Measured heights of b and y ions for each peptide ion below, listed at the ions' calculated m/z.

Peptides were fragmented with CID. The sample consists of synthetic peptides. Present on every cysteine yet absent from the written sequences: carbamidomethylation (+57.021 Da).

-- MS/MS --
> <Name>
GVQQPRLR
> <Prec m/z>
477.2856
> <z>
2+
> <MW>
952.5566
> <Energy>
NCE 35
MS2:
m=157.097 i=308 = b2
m=175.119 i=653 = y1
m=271.182 i=232 = y4^2
m=285.156 i=542 = b3
m=288.203 i=317 = y2
m=333.688 i=12 = b6^2
m=335.211 i=201 = y5^2
m=399.241 i=899 = y6^2
m=413.214 i=195 = b4
m=444.304 i=148 = y3
m=448.775 i=133 = y7^2
m=510.267 i=31 = b5
m=541.357 i=999 = y4
m=666.368 i=456 = b6
m=669.415 i=293 = y5
m=779.452 i=746 = b7
m=797.474 i=478 = y6

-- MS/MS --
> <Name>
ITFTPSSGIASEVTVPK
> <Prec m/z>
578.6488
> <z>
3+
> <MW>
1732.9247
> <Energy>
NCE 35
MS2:
m=215.139 i=313 = b2
m=244.166 i=758 = y2
m=272.179 i=28 = y5^2
m=336.700 i=36 = y6^2
m=343.234 i=413 = y3
m=362.207 i=74 = b3
m=380.216 i=244 = y7^2
m=415.735 i=313 = y8^2
m=444.282 i=392 = y4
m=463.255 i=401 = b4
m=472.277 i=57 = y9^2
m=543.350 i=563 = y5
m=544.303 i=221 = y11^2
m=560.308 i=999 = b5
m=587.819 i=314 = y12^2
m=636.346 i=859 = y13^2
m=647.340 i=40 = b6
m=672.393 i=304 = y6
m=734.372 i=55 = b7
m=759.425 i=633 = y7
m=791.393 i=150 = b8
m=810.928 i=144 = y16^2
m=830.462 i=372 = y8
m=904.477 i=150 = b9
m=943.546 i=15 = y9
m=975.515 i=52 = b10
m=1000.567 i=30 = y10
m=1087.599 i=4 = y11
m=1174.631 i=2 = y12
m=1191.589 i=4 = b12
m=1271.684 i=12 = y13

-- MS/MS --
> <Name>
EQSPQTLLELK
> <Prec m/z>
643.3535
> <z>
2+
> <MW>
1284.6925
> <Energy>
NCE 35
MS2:
m=258.108 i=70 = b2
m=260.197 i=239 = y2
m=308.207 i=2 = y5^2
m=345.140 i=31 = b3
m=389.239 i=569 = y3
m=442.193 i=7 = b4
m=471.287 i=999 = y8^2
m=502.324 i=728 = y4
m=514.803 i=467 = y9^2
m=570.252 i=20 = b5
m=615.408 i=355 = y5
m=671.299 i=238 = b6
m=716.455 i=347 = y6
m=784.384 i=177 = b7
m=844.514 i=63 = y7
m=897.468 i=44 = b8
m=941.567 i=460 = y8
m=1026.510 i=35 = b9
m=1028.599 i=370 = y9
m=1139.594 i=50 = b10
m=1156.657 i=7 = y10

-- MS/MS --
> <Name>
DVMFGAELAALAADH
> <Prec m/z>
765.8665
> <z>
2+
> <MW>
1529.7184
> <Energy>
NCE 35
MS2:
m=271.104 i=108 = y2
m=342.141 i=309 = y3
m=346.143 i=171 = b3
m=391.214 i=26 = y8^2
m=413.178 i=752 = y4
m=491.254 i=7 = y10^2
m=493.212 i=146 = b4
m=526.262 i=614 = y5
m=550.233 i=83 = b5
m=593.299 i=152 = y12^2
m=597.299 i=999 = y6
m=621.270 i=228 = b6
m=658.819 i=728 = y13^2
m=668.336 i=800 = y7
m=708.353 i=65 = y14^2
m=750.313 i=248 = b7
m=781.420 i=446 = y8
m=863.397 i=514 = b8
m=910.463 i=456 = y9
m=934.434 i=810 = b9
m=981.500 i=206 = y10
m=1005.471 i=737 = b10
m=1038.521 i=744 = y11
m=1118.555 i=948 = b11
m=1185.590 i=449 = y12
m=1189.592 i=496 = b12
m=1260.629 i=96 = b13
m=1316.630 i=101 = y13
m=1375.656 i=65 = b14